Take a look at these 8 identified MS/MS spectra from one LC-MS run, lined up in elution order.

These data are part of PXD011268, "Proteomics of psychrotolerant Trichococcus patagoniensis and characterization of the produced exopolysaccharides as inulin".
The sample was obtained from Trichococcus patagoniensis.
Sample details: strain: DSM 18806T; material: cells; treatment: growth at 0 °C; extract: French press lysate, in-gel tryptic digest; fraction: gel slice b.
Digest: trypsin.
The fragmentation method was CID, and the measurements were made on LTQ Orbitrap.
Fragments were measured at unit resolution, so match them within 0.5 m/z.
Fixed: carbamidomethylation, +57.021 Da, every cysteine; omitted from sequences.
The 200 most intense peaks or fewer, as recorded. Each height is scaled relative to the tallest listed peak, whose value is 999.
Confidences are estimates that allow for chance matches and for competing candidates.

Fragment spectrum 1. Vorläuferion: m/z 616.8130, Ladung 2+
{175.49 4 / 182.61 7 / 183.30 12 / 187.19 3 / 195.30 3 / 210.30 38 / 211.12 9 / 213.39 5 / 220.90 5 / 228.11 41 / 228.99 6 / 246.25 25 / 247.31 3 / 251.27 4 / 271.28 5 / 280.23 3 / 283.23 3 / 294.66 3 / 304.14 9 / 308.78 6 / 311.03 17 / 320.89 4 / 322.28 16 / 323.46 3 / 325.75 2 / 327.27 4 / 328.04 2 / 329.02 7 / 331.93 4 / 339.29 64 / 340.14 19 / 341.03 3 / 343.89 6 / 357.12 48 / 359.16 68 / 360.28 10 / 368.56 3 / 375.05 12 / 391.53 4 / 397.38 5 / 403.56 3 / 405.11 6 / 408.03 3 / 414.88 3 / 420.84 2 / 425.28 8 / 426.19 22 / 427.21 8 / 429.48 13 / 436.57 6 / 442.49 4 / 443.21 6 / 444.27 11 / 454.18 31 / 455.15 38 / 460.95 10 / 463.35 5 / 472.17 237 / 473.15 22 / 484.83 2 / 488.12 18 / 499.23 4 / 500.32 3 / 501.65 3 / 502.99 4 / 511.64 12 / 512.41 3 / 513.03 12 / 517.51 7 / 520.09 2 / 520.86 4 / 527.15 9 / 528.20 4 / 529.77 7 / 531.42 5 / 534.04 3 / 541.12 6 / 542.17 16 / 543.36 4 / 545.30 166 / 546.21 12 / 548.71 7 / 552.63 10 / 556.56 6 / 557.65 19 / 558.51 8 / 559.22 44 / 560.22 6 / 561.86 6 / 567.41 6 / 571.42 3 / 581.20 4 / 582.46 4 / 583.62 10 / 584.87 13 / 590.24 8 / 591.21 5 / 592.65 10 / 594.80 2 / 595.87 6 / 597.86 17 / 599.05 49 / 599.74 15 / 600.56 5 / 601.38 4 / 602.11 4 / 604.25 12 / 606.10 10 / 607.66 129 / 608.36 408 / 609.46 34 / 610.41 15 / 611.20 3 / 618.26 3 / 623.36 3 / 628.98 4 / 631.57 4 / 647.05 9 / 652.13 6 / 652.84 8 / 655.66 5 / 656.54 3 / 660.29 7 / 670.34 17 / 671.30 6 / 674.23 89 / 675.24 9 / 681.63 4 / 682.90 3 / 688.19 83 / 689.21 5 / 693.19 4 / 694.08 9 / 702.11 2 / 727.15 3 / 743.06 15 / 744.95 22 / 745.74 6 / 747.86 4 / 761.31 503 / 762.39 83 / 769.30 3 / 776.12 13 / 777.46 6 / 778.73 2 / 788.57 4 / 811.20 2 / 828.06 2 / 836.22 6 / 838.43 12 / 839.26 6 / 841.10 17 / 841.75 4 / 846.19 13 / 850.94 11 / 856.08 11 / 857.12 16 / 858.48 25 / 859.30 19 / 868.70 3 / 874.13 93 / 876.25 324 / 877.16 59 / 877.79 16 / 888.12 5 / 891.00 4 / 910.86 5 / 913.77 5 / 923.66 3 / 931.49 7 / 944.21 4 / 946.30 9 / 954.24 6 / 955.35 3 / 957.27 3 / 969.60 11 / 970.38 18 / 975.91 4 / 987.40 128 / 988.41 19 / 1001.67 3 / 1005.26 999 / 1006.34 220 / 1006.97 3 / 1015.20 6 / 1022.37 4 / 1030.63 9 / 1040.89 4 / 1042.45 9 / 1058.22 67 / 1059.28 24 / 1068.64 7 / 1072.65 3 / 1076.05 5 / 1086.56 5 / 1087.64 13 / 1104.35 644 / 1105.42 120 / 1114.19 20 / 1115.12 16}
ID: KVEDSEGEIAR
Match probability: 99%
Could also be: none
Elemental formula: C50H85N15O21
Mass error: +5.7 ppm
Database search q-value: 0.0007
Species: Trichococcus patagoniensis
Measured neutral mass: 1231.611 Da
Order not shown by the fragments: G7-E8, A10-R11
Marked peaks: y2 +AR 246.25, y3 +I 359.16, y5 +GE 545.30, y6 +E 674.23, y7 +S 761.31, y8 +D 876.25, y9 +E 1005.26, y10 +V 1104.35, b3 +KVE 357.12, b4 +D 472.17, b5 +S 559.22, b6 +E 688.19, b8 +GE 874.13, b9 +I 987.40, b4-H2O 454.18, b4-NH3 455.15, precursor-H2O++ 607.66, y3 isotope 360.28, b4 isotope 473.15, y5 isotope 546.21, b5 isotope 560.22, y6 isotope 675.24, b6 isotope 689.21, y7 isotope 762.39, y8 isotope 877.16, b9 isotope 988.41, y9 isotope 1006.34, y10 isotope 1105.42

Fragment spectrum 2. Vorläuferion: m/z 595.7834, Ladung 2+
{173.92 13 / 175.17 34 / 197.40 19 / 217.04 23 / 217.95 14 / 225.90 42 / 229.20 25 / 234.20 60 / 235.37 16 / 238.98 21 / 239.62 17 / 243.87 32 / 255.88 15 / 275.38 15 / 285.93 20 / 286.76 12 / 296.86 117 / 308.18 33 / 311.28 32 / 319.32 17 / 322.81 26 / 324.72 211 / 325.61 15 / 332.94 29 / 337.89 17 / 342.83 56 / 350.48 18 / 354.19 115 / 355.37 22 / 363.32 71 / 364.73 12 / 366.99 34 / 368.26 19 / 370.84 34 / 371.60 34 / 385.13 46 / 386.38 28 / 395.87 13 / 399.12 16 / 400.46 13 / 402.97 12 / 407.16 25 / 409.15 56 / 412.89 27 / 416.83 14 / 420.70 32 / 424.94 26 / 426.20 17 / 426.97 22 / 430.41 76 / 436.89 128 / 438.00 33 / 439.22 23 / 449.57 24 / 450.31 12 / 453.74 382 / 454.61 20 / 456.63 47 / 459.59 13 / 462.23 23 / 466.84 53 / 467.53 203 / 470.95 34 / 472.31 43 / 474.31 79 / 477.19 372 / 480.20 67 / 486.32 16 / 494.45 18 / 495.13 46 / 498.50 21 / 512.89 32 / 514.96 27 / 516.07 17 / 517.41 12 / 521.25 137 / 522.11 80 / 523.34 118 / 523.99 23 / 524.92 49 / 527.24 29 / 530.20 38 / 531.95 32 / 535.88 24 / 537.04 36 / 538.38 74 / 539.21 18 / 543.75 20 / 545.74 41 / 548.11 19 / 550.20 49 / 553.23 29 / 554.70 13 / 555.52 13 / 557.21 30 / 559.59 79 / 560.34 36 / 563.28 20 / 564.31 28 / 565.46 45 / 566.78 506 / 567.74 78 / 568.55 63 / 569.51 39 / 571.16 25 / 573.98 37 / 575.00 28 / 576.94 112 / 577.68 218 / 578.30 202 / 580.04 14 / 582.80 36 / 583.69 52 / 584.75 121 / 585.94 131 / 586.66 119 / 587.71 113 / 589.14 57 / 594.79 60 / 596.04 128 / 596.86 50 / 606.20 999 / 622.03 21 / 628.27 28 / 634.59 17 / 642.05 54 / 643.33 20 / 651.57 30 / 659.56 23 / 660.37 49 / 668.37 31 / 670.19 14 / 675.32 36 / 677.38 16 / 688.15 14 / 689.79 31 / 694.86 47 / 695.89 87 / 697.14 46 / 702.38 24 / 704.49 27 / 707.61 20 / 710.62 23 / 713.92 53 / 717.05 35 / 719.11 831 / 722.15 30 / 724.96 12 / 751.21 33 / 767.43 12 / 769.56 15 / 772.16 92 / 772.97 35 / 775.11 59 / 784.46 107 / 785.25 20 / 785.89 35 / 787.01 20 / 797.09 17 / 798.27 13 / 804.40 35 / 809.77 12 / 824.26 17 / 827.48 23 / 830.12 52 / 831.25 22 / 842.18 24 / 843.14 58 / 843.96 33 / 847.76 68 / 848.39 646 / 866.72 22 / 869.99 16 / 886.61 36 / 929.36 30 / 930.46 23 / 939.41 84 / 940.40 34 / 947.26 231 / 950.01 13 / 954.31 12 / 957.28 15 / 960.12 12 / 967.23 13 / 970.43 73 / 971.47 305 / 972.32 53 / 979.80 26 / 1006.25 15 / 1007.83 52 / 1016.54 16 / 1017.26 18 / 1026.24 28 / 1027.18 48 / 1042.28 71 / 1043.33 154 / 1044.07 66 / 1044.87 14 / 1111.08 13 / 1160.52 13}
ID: ENVEIENESK
Match probability: 99%
Could also be: none
Elemental formula: C48H79N13O22
Mass error: +5.0 ppm
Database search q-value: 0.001
Species: Trichococcus patagoniensis
Measured neutral mass: 1189.552 Da
Order not shown by the fragments: E1-N2, N7-E8, S9-K10
Marked peaks: y2 +SK 234.20, y4 +NE 477.19, y5 +E 606.20, y6 +I 719.11, y7 +E 848.39, y8 +V 947.26, y9-H2O 1043.33, b8-H2O 939.41, precursor-H2O++ 586.66

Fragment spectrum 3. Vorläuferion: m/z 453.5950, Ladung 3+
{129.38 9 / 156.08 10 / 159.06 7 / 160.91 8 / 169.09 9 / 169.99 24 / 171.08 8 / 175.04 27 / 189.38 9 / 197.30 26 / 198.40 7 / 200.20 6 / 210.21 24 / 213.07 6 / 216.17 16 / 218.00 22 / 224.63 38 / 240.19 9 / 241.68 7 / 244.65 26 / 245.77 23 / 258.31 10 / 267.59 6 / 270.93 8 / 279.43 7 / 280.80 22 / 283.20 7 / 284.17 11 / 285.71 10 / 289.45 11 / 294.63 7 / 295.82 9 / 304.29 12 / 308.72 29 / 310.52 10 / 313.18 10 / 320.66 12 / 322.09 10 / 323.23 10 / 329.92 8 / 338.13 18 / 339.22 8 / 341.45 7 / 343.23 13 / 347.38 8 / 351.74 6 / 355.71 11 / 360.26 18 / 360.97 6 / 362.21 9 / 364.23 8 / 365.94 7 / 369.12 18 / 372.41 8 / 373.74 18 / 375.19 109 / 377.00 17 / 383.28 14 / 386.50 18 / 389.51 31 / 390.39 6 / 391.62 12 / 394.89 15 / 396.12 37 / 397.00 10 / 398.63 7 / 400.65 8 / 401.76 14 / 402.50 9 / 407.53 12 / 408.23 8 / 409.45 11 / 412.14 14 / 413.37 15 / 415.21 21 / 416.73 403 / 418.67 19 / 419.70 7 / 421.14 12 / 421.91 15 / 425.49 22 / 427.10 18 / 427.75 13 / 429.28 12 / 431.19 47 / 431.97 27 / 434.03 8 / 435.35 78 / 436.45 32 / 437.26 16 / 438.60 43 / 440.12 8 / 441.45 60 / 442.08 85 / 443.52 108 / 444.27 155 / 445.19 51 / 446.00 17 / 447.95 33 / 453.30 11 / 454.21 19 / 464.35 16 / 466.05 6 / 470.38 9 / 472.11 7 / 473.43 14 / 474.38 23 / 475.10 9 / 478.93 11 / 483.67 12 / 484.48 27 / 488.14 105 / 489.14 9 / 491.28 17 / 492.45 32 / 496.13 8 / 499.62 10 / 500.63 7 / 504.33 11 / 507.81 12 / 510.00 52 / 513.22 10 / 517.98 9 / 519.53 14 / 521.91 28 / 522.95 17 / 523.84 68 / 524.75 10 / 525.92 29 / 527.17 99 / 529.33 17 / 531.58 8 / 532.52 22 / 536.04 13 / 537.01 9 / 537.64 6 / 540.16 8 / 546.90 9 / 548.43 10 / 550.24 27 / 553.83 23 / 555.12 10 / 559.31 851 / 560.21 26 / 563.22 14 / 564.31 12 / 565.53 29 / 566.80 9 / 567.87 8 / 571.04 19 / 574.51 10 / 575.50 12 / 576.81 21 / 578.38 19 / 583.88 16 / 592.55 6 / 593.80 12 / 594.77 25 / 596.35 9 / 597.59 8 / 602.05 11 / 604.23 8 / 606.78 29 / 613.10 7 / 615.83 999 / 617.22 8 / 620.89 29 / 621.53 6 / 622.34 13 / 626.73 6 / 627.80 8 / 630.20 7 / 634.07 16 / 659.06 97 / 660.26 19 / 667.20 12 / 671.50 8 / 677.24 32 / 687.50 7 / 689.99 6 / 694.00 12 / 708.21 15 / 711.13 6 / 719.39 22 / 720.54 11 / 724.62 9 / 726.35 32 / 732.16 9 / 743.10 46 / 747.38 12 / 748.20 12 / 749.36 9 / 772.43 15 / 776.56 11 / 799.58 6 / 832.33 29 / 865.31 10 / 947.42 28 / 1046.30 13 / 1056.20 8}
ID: KIAVDSEKLAER
Match probability: 99%
Could also be: none
Elemental formula: C58H103N17O20
Mass error: +4.9 ppm
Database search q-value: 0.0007
Species: Trichococcus patagoniensis
Measured neutral mass: 1357.763 Da
Order not shown by the fragments: S6-K8, A10-E11
Marked peaks: y1 +R 175.04, y3 +AE 375.19, y4 +L 488.14, y7 +SEK 832.33, y7++ 416.73, y8 +D 947.42, y8++ 474.38, y9++ +V 523.84, y10++ +A 559.31, y11++ +I 615.83, b5 527.17, y4 isotope 489.14

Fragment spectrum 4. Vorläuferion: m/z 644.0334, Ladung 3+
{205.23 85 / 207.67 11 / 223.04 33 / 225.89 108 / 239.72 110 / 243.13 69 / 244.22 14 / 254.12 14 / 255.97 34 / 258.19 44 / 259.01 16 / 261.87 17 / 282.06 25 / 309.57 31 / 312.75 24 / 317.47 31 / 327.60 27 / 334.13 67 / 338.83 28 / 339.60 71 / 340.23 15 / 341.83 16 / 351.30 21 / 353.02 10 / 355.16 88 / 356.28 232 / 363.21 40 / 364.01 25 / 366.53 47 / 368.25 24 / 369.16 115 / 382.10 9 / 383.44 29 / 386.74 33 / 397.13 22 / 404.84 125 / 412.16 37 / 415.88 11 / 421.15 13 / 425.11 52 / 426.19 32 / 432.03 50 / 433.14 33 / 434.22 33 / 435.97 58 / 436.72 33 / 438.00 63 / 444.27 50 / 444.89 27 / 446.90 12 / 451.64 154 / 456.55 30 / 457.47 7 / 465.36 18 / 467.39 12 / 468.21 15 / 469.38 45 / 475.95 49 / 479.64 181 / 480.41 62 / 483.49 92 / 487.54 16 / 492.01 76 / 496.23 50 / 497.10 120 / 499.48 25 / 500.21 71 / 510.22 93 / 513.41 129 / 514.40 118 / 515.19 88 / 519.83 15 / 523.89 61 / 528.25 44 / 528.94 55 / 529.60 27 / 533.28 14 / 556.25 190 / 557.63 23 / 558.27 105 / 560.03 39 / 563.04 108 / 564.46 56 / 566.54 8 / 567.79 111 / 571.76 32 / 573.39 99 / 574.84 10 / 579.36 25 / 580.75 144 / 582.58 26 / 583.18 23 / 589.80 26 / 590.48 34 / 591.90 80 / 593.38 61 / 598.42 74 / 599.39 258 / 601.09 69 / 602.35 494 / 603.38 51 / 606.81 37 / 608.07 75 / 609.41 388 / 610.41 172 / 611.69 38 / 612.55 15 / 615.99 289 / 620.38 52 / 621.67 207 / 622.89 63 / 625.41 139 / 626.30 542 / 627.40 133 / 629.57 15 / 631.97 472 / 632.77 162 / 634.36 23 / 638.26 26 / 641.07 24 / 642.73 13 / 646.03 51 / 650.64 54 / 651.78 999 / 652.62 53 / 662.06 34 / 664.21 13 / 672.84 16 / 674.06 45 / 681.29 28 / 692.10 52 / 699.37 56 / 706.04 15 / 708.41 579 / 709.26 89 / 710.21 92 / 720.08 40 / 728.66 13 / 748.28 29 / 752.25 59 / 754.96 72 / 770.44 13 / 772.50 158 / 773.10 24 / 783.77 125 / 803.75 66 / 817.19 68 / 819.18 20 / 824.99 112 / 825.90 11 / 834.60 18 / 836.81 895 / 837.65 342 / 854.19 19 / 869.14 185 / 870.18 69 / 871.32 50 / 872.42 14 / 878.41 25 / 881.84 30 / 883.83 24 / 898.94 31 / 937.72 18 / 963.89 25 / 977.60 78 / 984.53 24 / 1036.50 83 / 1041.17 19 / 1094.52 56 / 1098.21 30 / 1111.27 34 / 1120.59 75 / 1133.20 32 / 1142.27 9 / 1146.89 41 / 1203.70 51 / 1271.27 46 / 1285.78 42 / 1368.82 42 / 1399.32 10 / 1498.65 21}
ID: EKEQIVGFQTEKPLKR
Match probability: 99%
Could also be: none
Elemental formula: C86H144N24O26
Mass error: +5.2 ppm
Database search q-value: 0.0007
Species: Trichococcus patagoniensis
Measured neutral mass: 1929.078 Da
Order not shown by the fragments: E1-K2, G7-T10, E11-K12, P13-R16
Marked peaks: y4 513.41, y10 1203.70, y10++ 602.35, y11++ +V 651.78, y12++ +I 708.41, y13++ +Q 772.50, y14++ +E 836.81, b10++ 580.75, b3-H2O 369.16, b4-H2O 497.10

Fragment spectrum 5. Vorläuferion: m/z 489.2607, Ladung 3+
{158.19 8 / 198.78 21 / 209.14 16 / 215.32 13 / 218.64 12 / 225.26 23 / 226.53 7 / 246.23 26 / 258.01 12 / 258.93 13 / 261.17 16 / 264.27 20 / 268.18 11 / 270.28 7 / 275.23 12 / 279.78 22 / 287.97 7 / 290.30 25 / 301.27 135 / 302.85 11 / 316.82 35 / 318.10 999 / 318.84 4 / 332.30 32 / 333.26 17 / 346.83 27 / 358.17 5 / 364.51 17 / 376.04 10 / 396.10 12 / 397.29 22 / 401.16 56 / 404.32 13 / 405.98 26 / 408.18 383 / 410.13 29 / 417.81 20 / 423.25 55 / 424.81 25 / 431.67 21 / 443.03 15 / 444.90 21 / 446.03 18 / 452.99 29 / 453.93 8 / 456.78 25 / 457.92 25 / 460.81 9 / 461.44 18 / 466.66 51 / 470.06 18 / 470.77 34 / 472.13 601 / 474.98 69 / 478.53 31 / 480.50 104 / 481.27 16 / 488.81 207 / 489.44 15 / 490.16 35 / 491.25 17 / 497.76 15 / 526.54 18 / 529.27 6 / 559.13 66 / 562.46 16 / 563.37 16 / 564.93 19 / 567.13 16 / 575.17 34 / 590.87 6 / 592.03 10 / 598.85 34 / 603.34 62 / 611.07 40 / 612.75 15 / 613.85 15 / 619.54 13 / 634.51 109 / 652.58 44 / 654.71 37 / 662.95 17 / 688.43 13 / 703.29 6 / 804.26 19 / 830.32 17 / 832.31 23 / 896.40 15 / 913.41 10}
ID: MSNSDVKTKSAGIK
Match probability: 85%
Could also be: none
Elemental formula: C60H108N18O22S
Mass error: -0.2 ppm
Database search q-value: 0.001
Species: Trichococcus patagoniensis
Measured neutral mass: 1464.760 Da
Order not shown by the fragments: M1-V6, K7-T8, K9-A11, G12-K14
Marked peaks: y6 603.34, y8 +KT 832.31, b11++ 575.17, y8-NH3++ or y8-H2O++ 408.18

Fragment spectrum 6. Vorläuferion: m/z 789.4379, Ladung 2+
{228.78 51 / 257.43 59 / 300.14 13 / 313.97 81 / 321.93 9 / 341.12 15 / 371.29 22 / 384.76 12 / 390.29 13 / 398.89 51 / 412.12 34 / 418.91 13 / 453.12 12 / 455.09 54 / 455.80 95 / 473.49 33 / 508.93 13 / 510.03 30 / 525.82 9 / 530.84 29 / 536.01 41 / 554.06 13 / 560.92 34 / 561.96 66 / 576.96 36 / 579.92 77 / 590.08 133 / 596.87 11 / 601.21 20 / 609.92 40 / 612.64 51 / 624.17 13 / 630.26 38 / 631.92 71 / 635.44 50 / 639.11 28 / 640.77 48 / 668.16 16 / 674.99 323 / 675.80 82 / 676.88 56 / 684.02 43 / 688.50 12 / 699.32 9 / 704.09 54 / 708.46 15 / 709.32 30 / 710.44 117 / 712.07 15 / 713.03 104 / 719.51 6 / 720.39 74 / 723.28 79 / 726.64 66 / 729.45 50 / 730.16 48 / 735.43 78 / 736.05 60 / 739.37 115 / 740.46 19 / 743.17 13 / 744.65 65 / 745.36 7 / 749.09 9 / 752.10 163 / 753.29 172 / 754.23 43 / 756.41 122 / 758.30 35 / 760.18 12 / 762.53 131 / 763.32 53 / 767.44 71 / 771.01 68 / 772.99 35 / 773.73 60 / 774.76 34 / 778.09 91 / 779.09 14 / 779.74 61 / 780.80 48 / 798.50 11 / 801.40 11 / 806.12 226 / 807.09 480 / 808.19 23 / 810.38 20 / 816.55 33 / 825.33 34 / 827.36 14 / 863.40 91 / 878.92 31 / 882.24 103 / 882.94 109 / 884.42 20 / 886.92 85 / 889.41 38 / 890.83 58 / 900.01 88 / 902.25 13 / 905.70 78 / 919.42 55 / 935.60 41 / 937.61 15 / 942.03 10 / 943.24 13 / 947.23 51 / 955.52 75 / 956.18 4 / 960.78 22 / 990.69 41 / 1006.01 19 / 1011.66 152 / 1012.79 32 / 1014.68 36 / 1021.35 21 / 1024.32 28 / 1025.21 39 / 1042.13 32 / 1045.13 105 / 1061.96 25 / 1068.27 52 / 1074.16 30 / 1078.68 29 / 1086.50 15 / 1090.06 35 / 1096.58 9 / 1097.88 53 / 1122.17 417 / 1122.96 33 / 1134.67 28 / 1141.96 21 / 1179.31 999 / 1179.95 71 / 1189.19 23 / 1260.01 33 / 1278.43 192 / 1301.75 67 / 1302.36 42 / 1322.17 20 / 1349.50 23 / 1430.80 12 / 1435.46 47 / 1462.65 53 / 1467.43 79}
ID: VEAVGPYVNLFLEK
Match probability: 90%
Could also be: none
Elemental formula: C75H116N16O21
Mass error: +7.1 ppm
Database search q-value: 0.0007
Species: Trichococcus patagoniensis
Measured neutral mass: 1576.861 Da
Order not shown by the fragments: V1-E2, P6-L10, E13-K14
Marked peaks: y4 536.01, y9 1122.17, y10 +G 1179.31, y10++ 590.08, y11 +V 1278.43, y12 +A 1349.50, y12++ 674.99, b2 +VE 228.78, b4 +AV 398.89, b5 +G 455.80, b10 1042.13, b11 +F 1189.19, b12 +L 1302.36, b10-H2O 1024.32

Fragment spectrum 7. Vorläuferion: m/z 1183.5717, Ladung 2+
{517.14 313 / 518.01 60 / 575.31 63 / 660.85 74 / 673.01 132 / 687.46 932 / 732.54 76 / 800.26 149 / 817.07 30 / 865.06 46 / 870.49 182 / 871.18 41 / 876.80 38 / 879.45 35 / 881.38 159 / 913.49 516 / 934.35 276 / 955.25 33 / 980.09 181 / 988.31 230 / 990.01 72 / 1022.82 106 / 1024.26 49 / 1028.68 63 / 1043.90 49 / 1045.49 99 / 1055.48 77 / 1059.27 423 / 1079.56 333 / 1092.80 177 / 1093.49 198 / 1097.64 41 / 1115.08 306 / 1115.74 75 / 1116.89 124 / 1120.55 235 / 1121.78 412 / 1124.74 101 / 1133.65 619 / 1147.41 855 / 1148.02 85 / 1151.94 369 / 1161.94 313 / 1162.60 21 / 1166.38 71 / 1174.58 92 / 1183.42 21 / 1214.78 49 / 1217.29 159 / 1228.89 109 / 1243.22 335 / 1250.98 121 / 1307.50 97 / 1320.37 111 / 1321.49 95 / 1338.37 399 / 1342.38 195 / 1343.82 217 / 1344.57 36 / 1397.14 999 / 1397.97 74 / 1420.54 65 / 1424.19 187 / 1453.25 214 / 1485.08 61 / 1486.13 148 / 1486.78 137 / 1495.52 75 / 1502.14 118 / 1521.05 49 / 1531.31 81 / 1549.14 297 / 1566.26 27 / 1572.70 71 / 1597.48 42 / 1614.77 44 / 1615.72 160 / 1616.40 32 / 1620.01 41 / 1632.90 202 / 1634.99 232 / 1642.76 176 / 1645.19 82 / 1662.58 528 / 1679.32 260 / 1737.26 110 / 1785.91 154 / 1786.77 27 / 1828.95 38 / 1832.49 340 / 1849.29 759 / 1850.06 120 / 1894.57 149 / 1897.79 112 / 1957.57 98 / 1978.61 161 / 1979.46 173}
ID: M(+15.99)FNETNQAADLSDILGIENVR
Match probability: 99%
Could also be: none
Elemental formula: C99H160N28O37S
Mass error: +2.9 ppm
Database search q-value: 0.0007
Species: Trichococcus patagoniensis
Measured neutral mass: 2365.129 Da
Order not shown by the fragments: M1-E4, T5-Q7, D10-S12, G16-I17, N19-R21
Marked peaks: y4 517.14, y6 +GI 687.46, y7 +L 800.26, y8 +I 913.49, y9 +D 1028.68, y12 +DLS 1343.82, y17 1828.95, b7 881.38, b12 1338.37, b13 +D 1453.25, b18 1978.61, y10-H2O 1097.64, b8-H2O 934.35, b12-H2O 1320.37, b15-NH3 1662.58, precursor-H2O++ 1174.58, y4 isotope 518.01, b18 isotope 1979.46

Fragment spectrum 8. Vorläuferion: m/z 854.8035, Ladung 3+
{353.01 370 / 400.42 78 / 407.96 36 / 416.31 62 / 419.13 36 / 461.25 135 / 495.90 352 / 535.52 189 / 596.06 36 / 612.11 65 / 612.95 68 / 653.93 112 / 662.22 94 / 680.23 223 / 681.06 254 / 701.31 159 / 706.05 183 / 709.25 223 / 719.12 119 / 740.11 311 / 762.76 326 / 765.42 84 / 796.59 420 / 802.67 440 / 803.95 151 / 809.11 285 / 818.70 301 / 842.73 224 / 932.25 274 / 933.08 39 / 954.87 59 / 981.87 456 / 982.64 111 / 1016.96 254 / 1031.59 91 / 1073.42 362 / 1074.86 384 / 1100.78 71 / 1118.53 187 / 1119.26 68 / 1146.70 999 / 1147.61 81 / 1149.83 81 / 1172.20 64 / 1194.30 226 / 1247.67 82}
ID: GVIGSSVVQVFELGAASTGLNEKTAK
Match probability: 99%
Could also be: none
Elemental formula: C112H188N30O38
Mass error: +7.2 ppm
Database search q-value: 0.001
Species: Trichococcus patagoniensis
Measured neutral mass: 2561.389 Da
Order not shown by the fragments: G1-I3, S6-V7, Q9-V10, A15-K26
Marked peaks: y12++ 596.06, y13 +G 1247.67, y14++ +L 681.06, y16++ +FE 818.70, y18++ +QV 932.25, y19++ +V 981.87, y21++ +SV 1074.86, y22++ +S 1118.53, y23+++ +G 765.42, b11 1073.42, y20++ or y10-NH3 1031.59